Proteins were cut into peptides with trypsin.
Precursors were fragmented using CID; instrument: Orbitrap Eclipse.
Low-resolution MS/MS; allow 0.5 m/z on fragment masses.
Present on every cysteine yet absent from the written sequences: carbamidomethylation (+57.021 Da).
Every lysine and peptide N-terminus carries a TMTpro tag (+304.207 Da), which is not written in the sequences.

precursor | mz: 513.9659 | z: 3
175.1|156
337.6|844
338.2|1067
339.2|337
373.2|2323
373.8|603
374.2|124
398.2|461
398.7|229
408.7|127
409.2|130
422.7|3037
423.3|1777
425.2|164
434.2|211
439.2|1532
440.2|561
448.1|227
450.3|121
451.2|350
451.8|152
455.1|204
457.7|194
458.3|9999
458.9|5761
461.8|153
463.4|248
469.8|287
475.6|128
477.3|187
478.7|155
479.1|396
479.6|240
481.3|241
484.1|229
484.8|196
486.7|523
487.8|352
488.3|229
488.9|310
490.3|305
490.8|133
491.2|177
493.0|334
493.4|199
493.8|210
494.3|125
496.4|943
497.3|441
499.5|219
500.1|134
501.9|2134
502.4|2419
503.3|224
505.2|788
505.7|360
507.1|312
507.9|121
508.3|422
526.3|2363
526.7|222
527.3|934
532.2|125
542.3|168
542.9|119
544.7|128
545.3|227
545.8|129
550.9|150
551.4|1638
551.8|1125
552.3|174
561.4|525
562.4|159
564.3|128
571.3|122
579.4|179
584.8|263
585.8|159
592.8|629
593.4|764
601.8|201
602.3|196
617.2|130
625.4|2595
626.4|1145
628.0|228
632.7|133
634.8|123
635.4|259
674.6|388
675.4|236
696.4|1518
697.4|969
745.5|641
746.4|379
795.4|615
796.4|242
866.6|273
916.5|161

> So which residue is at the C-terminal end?
Arginine, R.

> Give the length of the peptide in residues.
It contains 12 residues.

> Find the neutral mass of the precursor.
Subtract 1.00728 from the m/z and multiply the result by 3: 1538.876 Da.

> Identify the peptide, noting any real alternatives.
#1 GQALAVAVSTYR - firm, 99%

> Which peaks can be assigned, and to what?
- 458.3: b7²⁺
- 422.7: b6²⁺
- 625.4: y5
- 526.3: y4
- 373.2: b5²⁺
- 551.4: b9²⁺
- 439.2: y3
- 696.4: y6
- 626.4: y5 M+1
- 338.2: y2
- 745.5: b5
- 795.4: y7
- 440.2: y3 M+1
- 561.4: b3
- 398.2: y7²⁺
- 746.4: b5 M+1
- 866.6: y8
- 796.4: y7 M+1
- 601.8: b10²⁺
- 562.4: b3 M+1